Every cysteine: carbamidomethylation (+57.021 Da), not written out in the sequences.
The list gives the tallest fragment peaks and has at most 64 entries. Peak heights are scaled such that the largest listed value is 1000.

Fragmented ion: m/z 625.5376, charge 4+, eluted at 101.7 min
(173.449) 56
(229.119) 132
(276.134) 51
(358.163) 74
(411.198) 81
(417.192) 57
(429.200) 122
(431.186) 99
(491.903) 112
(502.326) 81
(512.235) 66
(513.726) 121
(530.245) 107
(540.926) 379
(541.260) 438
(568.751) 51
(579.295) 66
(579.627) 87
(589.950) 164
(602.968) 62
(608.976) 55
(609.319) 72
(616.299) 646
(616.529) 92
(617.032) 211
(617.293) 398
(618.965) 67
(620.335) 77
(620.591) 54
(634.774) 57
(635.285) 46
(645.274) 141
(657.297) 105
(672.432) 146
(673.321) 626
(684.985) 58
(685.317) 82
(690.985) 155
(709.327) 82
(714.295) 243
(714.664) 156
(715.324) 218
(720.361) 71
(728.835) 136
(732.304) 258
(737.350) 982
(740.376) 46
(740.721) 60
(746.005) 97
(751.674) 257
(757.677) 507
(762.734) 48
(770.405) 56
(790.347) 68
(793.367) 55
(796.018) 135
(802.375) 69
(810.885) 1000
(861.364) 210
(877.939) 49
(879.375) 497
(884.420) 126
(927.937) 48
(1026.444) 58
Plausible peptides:
1. LDEATDSFFQNPEAFHRESMK - confident
Mass error: +1.6 ppm | Share of listed intensity explained: 72% | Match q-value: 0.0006 | Observed mass: 2498.121 Da | Residues the ladder does not order: P12-K21
Peak assignments: 810.885 = y13^2+, 737.350 = y12^2+, 616.299 = y10^2+, 673.321 = y11^2+, 757.677 = y19^3+, 879.375 = b8, 541.260 = y13^3+ isotope, 540.926 = y13^3+, 732.304 = b7, 714.295 = b7-H2O, 861.364 = b8-H2O, 589.950 = y14^3+, 714.664 = y18^3+, 690.985 = y17^3+, 645.274 = b6, 728.835 = y12-NH3^2+, 796.018 = y20^3+, 229.119 = b2, 884.420 = y14^2+, 429.200 = b4, 491.903 = y12^3+, 530.245 = b5, 657.297 = y16^3+, 411.198 = y10^3+, 358.163 = b3, 802.375 = y13-NH3^2+, 618.965 = y15^3+, 512.235 = b5-H2O, 1026.444 = b9, 276.134 = internal FQ, 927.937 = y15^2+

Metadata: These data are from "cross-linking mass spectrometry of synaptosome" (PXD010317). The sample originates from Mus musculus. The digest was prepared with trypsin. Instrument: LTQ Orbitrap Elite, CID.